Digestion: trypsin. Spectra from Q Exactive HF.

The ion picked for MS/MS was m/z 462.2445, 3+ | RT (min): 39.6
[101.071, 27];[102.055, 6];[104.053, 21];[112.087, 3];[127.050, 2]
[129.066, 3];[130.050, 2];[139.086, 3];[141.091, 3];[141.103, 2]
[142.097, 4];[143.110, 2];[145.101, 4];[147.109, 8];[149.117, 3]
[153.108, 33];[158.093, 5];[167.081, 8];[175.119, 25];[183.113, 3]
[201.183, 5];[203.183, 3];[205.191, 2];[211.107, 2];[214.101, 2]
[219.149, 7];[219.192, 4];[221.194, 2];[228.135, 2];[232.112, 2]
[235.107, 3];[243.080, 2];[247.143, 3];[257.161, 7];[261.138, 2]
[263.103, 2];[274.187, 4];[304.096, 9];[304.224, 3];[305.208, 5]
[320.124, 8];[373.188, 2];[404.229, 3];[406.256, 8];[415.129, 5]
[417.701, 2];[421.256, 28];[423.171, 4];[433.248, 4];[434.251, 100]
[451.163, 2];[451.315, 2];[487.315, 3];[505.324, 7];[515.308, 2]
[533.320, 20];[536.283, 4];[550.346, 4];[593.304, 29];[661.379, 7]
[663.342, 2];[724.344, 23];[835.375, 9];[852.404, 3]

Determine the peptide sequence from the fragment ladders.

Precursor record: m/z 462.2445 | charge 3+ | neutral mass 1383.712 Da.

y series read C-terminus first; origin at water plus a proton (19.018):
y1 175.119: +156.101 = R
y2 274.187: +99.068 = V
y3 421.256: +147.069 = F
y4 536.283: +115.027 = D
y5 593.304: +57.021 = G
y6 724.344: +131.040 = M
y7 852.404: +128.060 = Q
MH+ exceeds the last y ion by 532.31, corresponding to possibly D + L/I, or E + V, or M + P, after taking off the terminal +304.21

b ladder from the N-terminus, baseline proton = 1.007:
b1 434.251: +433.244 = E with the terminal +304.21
b2 533.320: +99.069 = V
b3 661.379: +128.059 = Q

Sequence matched: (+304.21)-EVQMGDFVR (theoretical mass 1383.712 Da).

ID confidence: confident
Fragment annotation:
101.071	immonium Q
102.055	immonium E
104.053	immonium M
112.087	immonium R-NH3
158.093	y1-NH3
175.119	y1
219.149	internal FV-CO
228.135	internal VQ
235.107	internal DF-CO
247.143	internal FV
257.161	y2-NH3
263.103	internal DF
274.187	y2
304.096	internal MGD
320.124	internal GDF
404.229	y3-NH3
406.256	a1
417.701	y7-H2O 2+
421.256	y3
434.251	b1
451.163	internal MGDF
505.324	a2
515.308	b2-H2O
533.320	b2
536.283	y4
593.304	y5
661.379	b3
724.344	y6
835.375	y7-NH3
852.404	y7